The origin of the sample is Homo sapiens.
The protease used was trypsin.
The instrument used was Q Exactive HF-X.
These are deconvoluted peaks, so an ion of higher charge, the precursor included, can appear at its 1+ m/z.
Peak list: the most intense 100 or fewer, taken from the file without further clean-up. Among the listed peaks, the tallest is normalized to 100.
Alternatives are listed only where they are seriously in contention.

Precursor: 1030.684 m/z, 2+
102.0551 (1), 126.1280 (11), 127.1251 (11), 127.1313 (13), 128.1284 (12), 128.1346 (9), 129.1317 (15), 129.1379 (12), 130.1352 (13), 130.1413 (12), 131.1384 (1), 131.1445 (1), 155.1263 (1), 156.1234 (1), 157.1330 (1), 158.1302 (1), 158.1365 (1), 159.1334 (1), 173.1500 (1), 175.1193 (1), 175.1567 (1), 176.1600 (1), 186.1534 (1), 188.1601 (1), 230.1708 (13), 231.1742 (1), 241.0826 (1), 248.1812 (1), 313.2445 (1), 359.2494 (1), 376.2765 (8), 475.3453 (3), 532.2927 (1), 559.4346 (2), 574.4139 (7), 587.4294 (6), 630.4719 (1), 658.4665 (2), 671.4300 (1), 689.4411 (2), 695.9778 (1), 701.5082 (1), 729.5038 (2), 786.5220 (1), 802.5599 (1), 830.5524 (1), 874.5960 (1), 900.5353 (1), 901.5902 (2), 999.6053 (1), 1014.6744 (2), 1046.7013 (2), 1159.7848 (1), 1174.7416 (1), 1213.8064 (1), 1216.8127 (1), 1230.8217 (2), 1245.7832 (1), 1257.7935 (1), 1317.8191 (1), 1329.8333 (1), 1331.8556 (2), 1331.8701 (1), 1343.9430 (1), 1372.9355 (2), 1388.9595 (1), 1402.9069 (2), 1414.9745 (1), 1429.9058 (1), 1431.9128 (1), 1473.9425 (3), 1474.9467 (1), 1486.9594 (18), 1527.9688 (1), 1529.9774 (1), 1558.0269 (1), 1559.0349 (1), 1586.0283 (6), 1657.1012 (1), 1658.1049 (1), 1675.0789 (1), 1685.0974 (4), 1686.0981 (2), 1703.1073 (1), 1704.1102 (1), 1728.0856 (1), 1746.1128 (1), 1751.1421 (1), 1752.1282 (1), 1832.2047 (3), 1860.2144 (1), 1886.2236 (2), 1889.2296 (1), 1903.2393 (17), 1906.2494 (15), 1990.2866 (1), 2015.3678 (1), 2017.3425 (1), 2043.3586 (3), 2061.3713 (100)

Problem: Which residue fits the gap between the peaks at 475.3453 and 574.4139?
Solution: Gap 99.0686: valine (V), residue mass 99.0684.

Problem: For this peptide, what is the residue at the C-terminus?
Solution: It is lysine (K).

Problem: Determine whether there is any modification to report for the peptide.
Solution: Yes, list a TMT 6/10/11-plex tag on the N-terminus, a TMT 6/10/11-plex tag on K1, a TMT 6/10/11-plex tag on K7 and a TMT 6/10/11-plex tag on K11.

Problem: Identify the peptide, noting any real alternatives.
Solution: {"[+229.1629]-K[+229.1629]AATALK[+229.1629]DVVK[+229.1629]": 0.99}

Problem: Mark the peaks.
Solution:
126.13 → reporter
127.13 → reporter
127.13 → reporter
128.13 → reporter
128.13 → reporter
129.13 → reporter
129.14 → reporter
130.14 → reporter
130.14 → reporter
131.14 → reporter
131.14 → reporter
230.17 → intact tag
231.17 → intact tag iso1
359.25 → y1-NH3
376.28 → y1
475.35 → y2
559.43 → a1
574.41 → y3
587.43 → b1
630.47 → a2
658.47 → b2
671.43 → y4-H2O
689.44 → y4
701.51 → a3
729.50 → b3
802.56 → a4
830.55 → b4
901.59 → b5
1014.67 → b6
1046.70 → y5
1159.78 → y6
1230.82 → y7
1331.87 → y8
1402.91 → y9
1473.94 → y10
1474.95 → y10 iso1
1486.96 → b8
1558.03 → a9
1586.03 → b9
1657.10 → a10
1658.10 → a10 iso1
1685.10 → b10
1686.10 → b10 iso1

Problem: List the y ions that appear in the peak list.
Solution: y1, y2, y3, y4, y5, y6, y7, y8, y9 and y10.